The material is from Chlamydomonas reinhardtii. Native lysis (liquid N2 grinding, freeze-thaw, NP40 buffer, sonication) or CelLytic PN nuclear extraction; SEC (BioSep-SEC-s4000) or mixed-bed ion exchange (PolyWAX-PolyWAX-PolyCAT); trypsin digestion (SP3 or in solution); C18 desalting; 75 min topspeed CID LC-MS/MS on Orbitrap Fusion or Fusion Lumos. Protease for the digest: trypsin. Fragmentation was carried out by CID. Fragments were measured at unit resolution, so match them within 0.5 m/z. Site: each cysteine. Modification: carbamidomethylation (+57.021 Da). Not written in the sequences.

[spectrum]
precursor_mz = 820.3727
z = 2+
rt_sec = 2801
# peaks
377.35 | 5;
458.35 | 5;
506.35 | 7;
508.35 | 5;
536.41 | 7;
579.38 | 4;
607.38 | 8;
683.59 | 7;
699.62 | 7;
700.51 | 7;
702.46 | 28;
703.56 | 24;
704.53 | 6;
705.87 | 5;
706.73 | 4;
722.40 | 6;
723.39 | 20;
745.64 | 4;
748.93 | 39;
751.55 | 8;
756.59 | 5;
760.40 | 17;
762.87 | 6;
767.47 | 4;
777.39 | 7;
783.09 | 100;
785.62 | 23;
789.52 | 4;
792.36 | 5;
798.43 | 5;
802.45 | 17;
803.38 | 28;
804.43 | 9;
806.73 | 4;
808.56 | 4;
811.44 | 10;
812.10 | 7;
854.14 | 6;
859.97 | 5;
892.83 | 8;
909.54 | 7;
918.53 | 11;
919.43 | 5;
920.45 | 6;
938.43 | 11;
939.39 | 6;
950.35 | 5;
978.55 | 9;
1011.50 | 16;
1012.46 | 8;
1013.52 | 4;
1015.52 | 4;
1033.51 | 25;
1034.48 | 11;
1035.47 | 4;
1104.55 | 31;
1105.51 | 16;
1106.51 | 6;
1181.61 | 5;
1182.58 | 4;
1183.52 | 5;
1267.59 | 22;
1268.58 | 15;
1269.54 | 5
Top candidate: AGLMYADDTPVEAMR
P(correct): 0.99
Other contenders: none in contention
Modifications: none; Calculated monoisotopic mass: 1638.7382 Da; Error: -4.5 ppm; Matched intensity: 40%; Cleavages seen: 9 of 14; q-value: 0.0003; Protein match: glutamate--tRNA ligase (CHLRE_11g467547v5, A8JF35); Position in protein: 322-336; Organism: Chlamydomonas reinhardtii; Observed mass: 1638.731 Da; Stretches of unproven order: A1-M4, A13-R15
Annotation:
377.35 y3
506.35 y4
702.46 y6
803.38 y7
918.53 y8
1033.51 y9
1104.55 y10
1267.59 y11
536.41 b5
607.38 b6
722.40 b7
938.43 b9
1035.47 b10
1015.52 y9-H2O
920.45 b9-H2O
508.35 a5
579.38 a6
811.44 parent-H2O^2
804.43 y7+i
919.43 y8+i
939.39 b9+i
1034.48 y9+i
1105.51 y10+i
1268.58 y11+i